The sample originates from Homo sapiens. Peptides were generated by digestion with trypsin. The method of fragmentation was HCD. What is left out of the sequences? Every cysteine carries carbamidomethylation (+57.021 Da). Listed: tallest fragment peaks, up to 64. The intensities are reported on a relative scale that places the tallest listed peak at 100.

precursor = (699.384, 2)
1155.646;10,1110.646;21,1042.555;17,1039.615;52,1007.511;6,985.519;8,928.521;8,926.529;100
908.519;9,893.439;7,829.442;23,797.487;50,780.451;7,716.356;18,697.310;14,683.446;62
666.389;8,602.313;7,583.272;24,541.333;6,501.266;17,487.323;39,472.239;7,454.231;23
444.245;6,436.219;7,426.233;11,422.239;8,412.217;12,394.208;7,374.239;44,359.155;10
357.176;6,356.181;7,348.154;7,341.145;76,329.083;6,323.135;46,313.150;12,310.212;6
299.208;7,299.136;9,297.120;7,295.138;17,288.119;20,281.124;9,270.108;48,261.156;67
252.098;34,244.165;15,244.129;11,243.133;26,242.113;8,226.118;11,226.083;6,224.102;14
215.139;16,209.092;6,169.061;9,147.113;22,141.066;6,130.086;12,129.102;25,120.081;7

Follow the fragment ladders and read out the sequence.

The neutral mass of the precursor (m/z 699.384, 2+) is 1396.753 Da.

The y series is read from the C-terminus and starts from water plus a proton (19.018):
y1 147.113: +128.095 = K
y2 261.156: +114.043 = N
y3 374.239: +113.083 = L/I
y4 487.323: +113.084 = L/I
y6 683.446: +196.123 = a gap (could be P + V, in either order)
y7 797.487: +114.041 = N
y8 926.529: +129.042 = E
y9 1039.615: +113.086 = L/I
y10 1110.646: +71.031 = A
Remaining mass between the last y ion and MH+: 287.11 = a gap (could be T + W, in either order)

Stepping through the b ions from the N-terminus, beginning from a proton (1.007):
b? 288.119: +287.112 = a gap (could be T + W, in either order)
b? 359.155: +71.036 = A
b? 472.239: +113.084 = L/I

That gives <287.112>ALEN<196.123>LLNK; these steps do not settle the rest. Any L could be I.

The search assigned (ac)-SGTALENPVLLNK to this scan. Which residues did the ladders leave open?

287.112 = (ac)-SGT (calculated 287.112)
196.123 = PV (calculated 196.121)
Calculated mass 1396.756 Da; observed 1396.753 Da.

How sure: 0.99
Fragment assignments: 129.102: y1-H2O | 130.086: y1-NH3 | 147.113: y1 | 169.061: b2-H2O | 215.139: int LE-CO | 243.133: int LE | 244.129: y2-NH3 | 261.156: y2 | 270.108: b3-H2O | 288.119: b3 | 310.212: int PVL | 341.145: b4-H2O | 357.176: int LEN | 359.155: b4 | 374.239: y3 | 444.245: a5 | 454.231: b5-H2O | 472.239: b5 | 487.323: y4 | 583.272: b6-H2O | 683.446: y6 | 697.310: b7-H2O | 797.487: y7 | 893.439: b9-H2O | 908.519: y8-H2O | 926.529: y8 | 1007.511: b10-NH3 | 1039.615: y9 | 1110.646: y10